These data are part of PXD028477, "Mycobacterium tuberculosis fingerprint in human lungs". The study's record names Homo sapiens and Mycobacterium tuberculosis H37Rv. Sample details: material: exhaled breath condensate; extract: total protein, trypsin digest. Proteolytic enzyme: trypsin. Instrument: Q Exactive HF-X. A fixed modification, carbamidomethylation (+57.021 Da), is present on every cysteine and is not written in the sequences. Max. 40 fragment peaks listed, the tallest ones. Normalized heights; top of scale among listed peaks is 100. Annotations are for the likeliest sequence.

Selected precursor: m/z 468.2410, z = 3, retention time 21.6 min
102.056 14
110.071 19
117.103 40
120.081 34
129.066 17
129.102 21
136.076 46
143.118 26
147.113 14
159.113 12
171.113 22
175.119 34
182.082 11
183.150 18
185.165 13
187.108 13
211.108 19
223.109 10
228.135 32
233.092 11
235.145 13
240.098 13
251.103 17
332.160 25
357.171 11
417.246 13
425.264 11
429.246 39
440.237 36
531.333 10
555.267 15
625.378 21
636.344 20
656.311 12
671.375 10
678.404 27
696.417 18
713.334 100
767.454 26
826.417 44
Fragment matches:
y1	175.12
y4	440.24
y5	555.27
y6	656.31
y7	713.33
y7²⁺	357.17
y8	826.42
b2	228.14
b2-NH3	211.11
IG-CO internal	143.12
SV-CO internal	159.11
IG internal	171.11
SV internal	187.11
YS-CO internal	223.11
YS-H2O internal	233.09
YS internal	251.10
Imm-H	110.07
Imm-Y	136.08
Putative IDs:
1) VQYSVIGTDGHAR: confident, 99%
Modified residues: none
Molecular formula: C60H95N19O20
Calculated mass: 1401.7001 Da
Bonds covered: 7 of 12
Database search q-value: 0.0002
Protein: Carotenoid cleavage oxygenase (Rv0654, P9WPR5)
Position in protein: 185-197
Organism: Mycobacterium tuberculosis